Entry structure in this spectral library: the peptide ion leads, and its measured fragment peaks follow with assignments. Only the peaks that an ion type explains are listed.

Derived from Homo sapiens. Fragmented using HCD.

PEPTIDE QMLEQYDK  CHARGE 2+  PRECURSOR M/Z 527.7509
129.103	21	y1-18
130.087	19	y1-17
136.077	18	immonium Y
147.114	29	y1
215.140	7	LE-28 internal
232.113	15	a2
240.099	10	EQ-18 internal
242.097	30	b2-18
243.081	4	b2-17
243.135	18	LE internal
244.131	3	y2-18
245.115	3	y2-17
258.111	4	EQ internal
260.108	10	b2
262.141	44	y2
279.099	2	YD internal
292.128	2	QY internal
355.183	15	b3-18
356.166	13	b3-17
371.194	12	LEQ internal
389.691	2	y6-17(2+)
398.202	4	y6(2+)
407.156	4	QYD internal
425.206	45	y3
484.226	18	b4-18
518.745	100	prec-18(2+)
535.255	15	y4-18
536.240	35	y4-17
553.263	34	y4
612.284	24	b5-18
664.299	33	y5-18
682.307	56	y5
775.347	4	b6-18
795.393	79	y6
890.373	20	b7-18
926.433	16	y7
Confidence: confident, 99%

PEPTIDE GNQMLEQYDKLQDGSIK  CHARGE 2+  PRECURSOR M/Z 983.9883
129.103	19	y1-18
130.087	8	y1-17
147.114	9	y1
172.073	21	b2
260.198	14	y2
283.104	11	b3-17
300.132	100	b3
371.194	11	LEQ internal
404.252	88	y4
414.147	9	b4-17
431.173	23	b4
519.280	47	y5
527.232	16	b5-17
647.336	16	y6
673.307	11	b6
760.421	21	y7
768.892	19	y13(2+)
975.473	36	prec-17(2+)
1003.538	43	y9
1166.621	65	y10
1294.675	21	y11
1423.719	47	y12
1424.717	57	y12 isotope
1563.733	17	b13
Confidence: confident, 99%